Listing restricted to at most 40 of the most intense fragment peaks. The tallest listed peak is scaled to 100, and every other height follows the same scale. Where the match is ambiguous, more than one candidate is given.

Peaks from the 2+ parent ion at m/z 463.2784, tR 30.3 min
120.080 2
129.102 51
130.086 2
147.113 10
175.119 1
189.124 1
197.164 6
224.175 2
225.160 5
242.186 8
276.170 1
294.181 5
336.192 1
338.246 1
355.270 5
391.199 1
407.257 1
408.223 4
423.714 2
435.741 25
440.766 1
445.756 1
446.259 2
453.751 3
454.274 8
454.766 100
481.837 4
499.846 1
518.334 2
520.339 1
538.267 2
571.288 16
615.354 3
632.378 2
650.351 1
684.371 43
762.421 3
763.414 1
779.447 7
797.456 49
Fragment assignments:
454.77: prec-NH3^2+
129.10: y1-H2O
797.46: y6
684.37: y5
571.29: y4
147.11: y1
454.27: prec-H2O^2+
242.19: b2
779.45: b6
294.18: y2
355.27: b3
225.16: b2-NH3
408.22: y3
762.42: b6-NH3
615.35: b5-NH3
120.08: immonium F
130.09: y1-NH3
224.18: b2-H2O
518.33: b4
632.38: b5
538.27: int. IYNF
391.20: y3-NH3
338.25: b3-NH3
276.17: y2-H2O
Suggested sequence: KLIYNFK
Confidence in the match: 99%
Modifications: none; Formula: C46H72N10O10; Calculated mass: 924.5433 Da; Precursor mass error: -1.1 ppm; Share of listed intensity explained: 86%; Cleavages seen: 6 of 6; Residues whose order the peaks leave open: none

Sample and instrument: Conditions of this sample: run type: standard. Fragmentation technique: HCD. These are synthetic peptides, not a digest.